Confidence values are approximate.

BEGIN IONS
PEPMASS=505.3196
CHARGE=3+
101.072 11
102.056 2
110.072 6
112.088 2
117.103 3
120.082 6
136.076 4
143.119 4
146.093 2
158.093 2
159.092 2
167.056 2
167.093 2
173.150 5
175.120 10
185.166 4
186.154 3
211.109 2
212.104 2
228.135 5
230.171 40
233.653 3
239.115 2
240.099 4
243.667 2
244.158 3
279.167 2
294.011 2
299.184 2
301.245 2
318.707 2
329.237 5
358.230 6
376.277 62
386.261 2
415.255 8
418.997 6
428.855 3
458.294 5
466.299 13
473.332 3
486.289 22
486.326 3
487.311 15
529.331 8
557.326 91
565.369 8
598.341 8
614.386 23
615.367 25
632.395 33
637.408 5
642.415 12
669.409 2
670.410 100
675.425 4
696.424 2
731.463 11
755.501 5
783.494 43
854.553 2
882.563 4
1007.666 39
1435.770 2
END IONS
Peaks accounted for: imm(Q) 101.072, int(VQ) 228.135, cleaved tag 230.171, y2-NH3^2 244.158, b1 358.230, y1 376.277, b2 415.255, a3 458.294, b3 486.289, y2-H2O 486.326, y2-NH3 487.311, a4 529.331, b4 557.326, y3-H2O 614.386, y3-NH3 615.367, y3 632.395, a5 642.415, b5 670.410, y4 731.463, a6 755.501, b6 783.494, b7 882.563
Rank 1: [TMT6plex]-QGAALLVQQK[TMT6plex]
Confidence in the match: 0.99
Modified residues: a TMT 6/10/11-plex tag on the N-terminus and a TMT 6/10/11-plex tag on K10
Elemental formula: C62[13C]8H122N16[15N]2O18
Theoretical neutral mass: 1512.9394 Da
Mass error: -1.6 ppm
Cleavages seen: 8 of 9
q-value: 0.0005
Organism: Cupriavidus necator

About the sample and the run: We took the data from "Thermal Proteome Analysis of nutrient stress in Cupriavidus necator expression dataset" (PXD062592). In terms of species, the sample is from Cupriavidus necator H16. Conditions of this sample: strain: H16; material: cells. The proteins had been digested by trypsin. Data were collected on Q Exactive. The software merged each recognised isotope cluster into one peak at charge 1.